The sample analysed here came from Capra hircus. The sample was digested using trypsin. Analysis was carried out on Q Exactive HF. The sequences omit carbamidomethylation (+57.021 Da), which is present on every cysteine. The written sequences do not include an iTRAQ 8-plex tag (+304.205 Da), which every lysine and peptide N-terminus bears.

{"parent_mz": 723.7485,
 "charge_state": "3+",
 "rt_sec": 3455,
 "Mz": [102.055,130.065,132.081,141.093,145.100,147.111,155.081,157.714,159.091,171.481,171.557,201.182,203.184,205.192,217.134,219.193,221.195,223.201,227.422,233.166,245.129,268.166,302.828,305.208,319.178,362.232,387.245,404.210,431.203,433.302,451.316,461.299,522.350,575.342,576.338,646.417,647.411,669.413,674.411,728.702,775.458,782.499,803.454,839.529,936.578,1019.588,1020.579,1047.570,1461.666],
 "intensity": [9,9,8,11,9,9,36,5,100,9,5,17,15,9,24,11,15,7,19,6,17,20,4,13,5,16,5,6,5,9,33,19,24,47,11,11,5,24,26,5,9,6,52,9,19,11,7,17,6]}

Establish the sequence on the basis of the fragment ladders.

Neutral precursor mass: 2168.224 Da, from m/z 723.7485 at charge 3+.

y series (read from the C-terminus; start 19.018, water plus a proton):
y1 451.316: +432.298 = K(+304.21)
y2 522.350: +71.034 = A
y3 669.413: +147.063 = F
y4 782.499: +113.086 = L/I
y5 839.529: +57.030 = G
y6 936.578: +97.049 = P
The last y ion falls 1232.65 short of MH+, which corresponds to an unread stretch

b series read N-terminus first; origin at a proton (1.007):
b1 362.232: +361.225 = G with the terminal +304.21
b2 461.299: +99.067 = V
b3 575.342: +114.043 = N
b4 674.411: +99.069 = V
b5 803.454: +129.043 = E
b7 1047.570: +244.116 = a gap that may be F + P, or L/I + M (this step gives no order)

Joining the ladders at b 1047.570 and y 936.578: 186.09 = W

Sequence with mass gaps: GVNVE<gap 244.116>WPGLFAK. L is written for L/I.

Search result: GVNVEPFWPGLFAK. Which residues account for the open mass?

244.116: PF, 244.121 by calculation
Total: 2168.224 Da calculated, 2168.224 Da from the precursor.

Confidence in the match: 0.99
Assignments:
imm(E)	102.055
int(PG)	155.081
imm(W)	159.091
int(PF-CO)	217.134
int(PF)	245.129
int(PGL)	268.166
whole tag	305.208
b1	362.232
int(PFW)	431.203
a2	433.302
y1	451.316
b2	461.299
y2	522.350
b3	575.342
a4	646.417
y3	669.413
b4	674.411
a5	775.458
y4	782.499
b5	803.454
y5	839.529
y6	936.578
b7	1047.570